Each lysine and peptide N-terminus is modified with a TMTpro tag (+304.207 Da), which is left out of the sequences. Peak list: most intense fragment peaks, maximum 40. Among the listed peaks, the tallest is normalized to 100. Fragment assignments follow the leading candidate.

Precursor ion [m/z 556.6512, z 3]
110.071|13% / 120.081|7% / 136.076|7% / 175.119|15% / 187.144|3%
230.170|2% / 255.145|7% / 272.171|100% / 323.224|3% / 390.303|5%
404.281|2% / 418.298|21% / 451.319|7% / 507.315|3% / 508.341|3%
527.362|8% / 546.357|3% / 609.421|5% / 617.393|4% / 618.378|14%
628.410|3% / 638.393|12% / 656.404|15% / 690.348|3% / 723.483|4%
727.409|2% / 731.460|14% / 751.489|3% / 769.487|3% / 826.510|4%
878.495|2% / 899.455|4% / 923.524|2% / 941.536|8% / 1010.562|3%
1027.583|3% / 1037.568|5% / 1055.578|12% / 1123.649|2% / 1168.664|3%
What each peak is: y1 175.119 | y2 272.171 | y6 727.409 | y8 899.455 | b1 418.298 | b3 656.404 | b4 769.487 | b5 826.510 | b6 941.536 | b7 1055.578 | b8 1168.664 | y2-NH3 255.145 | b3-H2O 638.393 | b6-H2O 923.524 | b7-H2O 1037.568 | a1 390.303 | a2 527.362 | a3 628.410 | a7 1027.583 | H immonium 110.071
Leading candidate: LHTLGDNLLDPR
Confidence in the match: 0.99
Chemical formula: C67[13C]7H123N19[15N]2O22
Monoisotopic mass: 1666.9327 Da
Error: -0.6 ppm
Backbone bonds with an ion: 9 of 11
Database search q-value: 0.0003
Source protein: Laminin subunit beta-2 (Lamb2, Q61292)
Species: Mus musculus
Observed mass: 1666.932 Da
Residues the ladder does not order: H2-T3, L9-D10

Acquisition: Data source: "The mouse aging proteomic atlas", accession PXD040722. Organism(s): Mus musculus. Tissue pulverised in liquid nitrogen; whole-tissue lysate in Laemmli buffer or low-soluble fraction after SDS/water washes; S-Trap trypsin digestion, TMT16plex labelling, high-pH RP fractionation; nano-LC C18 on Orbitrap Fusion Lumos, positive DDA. Experimental condition: strain: C57BL/6J; genotype: wild type; mixed in run: ages 6, 15, 24 and 30 months. Digestion protease: trypsin. MS used: Orbitrap Fusion Lumos.